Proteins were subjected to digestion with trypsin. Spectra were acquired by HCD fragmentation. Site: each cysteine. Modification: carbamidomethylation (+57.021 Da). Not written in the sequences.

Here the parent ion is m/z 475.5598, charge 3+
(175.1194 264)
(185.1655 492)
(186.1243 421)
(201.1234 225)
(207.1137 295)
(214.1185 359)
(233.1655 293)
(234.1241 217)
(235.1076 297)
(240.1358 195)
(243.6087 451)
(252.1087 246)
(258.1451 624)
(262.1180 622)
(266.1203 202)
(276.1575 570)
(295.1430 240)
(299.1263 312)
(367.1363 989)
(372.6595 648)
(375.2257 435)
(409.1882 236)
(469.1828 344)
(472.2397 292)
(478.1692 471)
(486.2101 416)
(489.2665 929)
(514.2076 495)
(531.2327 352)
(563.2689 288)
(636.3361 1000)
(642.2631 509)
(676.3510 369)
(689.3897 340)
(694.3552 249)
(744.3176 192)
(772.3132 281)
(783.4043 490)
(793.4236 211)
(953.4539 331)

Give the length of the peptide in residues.
Peptide length = 12 residues.

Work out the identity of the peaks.
276.16  y(2) +EK
375.23  y(3) +V
489.27  y(4) +N
636.34  y(5) +F
783.40  y(6) +F
252.11  b(3) +GGH
367.14  b(4) +D
514.21  b(5) +F
642.26  b(6) +Q
258.15  y(2)-H2O
472.24  y(4)-NH3
772.31  b(7)-NH3
486.21  a(5)
186.12  int(NV-CO)
214.12  int(NV)
234.12  int(FN-CO)
262.12  int(FN)
295.14  int(FF)
409.19  int(FFN)

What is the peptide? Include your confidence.
  GGHDFQFFNVEK 99%

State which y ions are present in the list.
y2, y3, y4, y5 and y6.

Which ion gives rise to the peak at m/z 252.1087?
Identity of m/z 252.1087: b(3) - the first 3 residues (GGH), charge 1+.

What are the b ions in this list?
b3, b4, b5 and b6.